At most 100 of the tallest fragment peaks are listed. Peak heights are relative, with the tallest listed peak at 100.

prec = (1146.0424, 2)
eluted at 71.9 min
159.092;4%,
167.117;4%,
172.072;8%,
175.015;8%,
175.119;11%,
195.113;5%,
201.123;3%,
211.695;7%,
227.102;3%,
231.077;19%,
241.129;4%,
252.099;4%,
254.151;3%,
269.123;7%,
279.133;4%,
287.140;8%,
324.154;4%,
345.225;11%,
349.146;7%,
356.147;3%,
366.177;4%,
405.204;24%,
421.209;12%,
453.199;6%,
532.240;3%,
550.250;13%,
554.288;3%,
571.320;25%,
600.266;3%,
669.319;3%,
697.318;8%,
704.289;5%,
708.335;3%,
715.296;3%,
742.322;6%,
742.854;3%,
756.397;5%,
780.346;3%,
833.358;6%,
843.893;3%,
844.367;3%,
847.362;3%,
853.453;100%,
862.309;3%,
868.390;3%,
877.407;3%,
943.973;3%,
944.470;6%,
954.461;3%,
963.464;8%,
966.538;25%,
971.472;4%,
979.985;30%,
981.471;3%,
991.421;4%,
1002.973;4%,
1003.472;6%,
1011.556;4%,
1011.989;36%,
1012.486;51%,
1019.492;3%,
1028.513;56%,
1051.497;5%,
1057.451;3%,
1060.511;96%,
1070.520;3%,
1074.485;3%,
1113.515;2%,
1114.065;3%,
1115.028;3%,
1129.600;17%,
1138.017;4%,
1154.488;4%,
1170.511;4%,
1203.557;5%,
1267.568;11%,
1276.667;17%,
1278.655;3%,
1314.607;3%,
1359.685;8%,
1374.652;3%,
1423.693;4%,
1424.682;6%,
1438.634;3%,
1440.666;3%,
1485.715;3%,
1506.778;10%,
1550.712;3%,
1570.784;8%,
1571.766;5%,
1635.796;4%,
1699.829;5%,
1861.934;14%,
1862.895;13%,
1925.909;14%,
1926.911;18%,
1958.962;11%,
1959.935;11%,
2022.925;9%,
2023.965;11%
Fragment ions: 175.12 = y(1); 345.23 = y(3); 571.32 = y(5); 756.40 = y(7); 853.45 = y(8); 966.54 = y(9); 1129.60 = y(10); 1276.67 = y(11); 1423.69 = y(12); 1570.78 = y(13); 1699.83 = y(14); 1925.91 = y(16); 963.46 = y(16)^2; 1011.99 = y(17)^2; 1060.51 = y(18)^2; 172.07 = b(2); 269.12 = b(3); 366.18 = b(4); 868.39 = b(8); 1438.63 = b(12); 554.29 = y(5)-NH3; 1506.78 = y(13)-CH4SO; 954.46 = y(16)-H2O^2; 1958.96 = y(17)-CH4SO; 979.99 = y(17)-CH4SO^2; 1002.97 = y(17)-H2O^2; 1003.47 = y(17)-NH3^2; 1028.51 = y(18)-CH4SO^2; 1051.50 = y(18)-H2O^2; 252.10 = b(3)-NH3; 704.29 = b(7)-NH3; 241.13 = a(3); 167.12 = internal PP-CO; 195.11 = internal PP; 227.10 = internal PE; 324.15 = internal PPE; 356.15 = internal PEE; 421.21 = internal PPPE; 453.20 = internal PPEE; 550.25 = internal PPPEE; 600.27 = internal PPEEF; 697.32 = internal PPPEEF; 1012.49 = y(17)^2 13C; 1926.91 = y(16) 13C
Candidates:
#1 GNPPPEEFM(ox)FYLPGQPEGIR [99%]
Elemental formula: C105H151N25O31S | Calculated monoisotopic mass: 2290.0729 Da | Explained intensity: 69% | Observed mass: 2290.070 Da | Peptide ends: one end was not made by the enzyme

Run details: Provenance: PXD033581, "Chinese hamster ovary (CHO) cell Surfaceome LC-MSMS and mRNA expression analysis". Taxon: Cricetulus griseus. Recorded for this sample: strain: CHO cells; material: cells; extract: cell surface capture N-glycopeptides (biotin hydrazide, streptavidin, PNGaseF release). Enzyme: trypsin. Mass spectrometer: Q Exactive HF-X.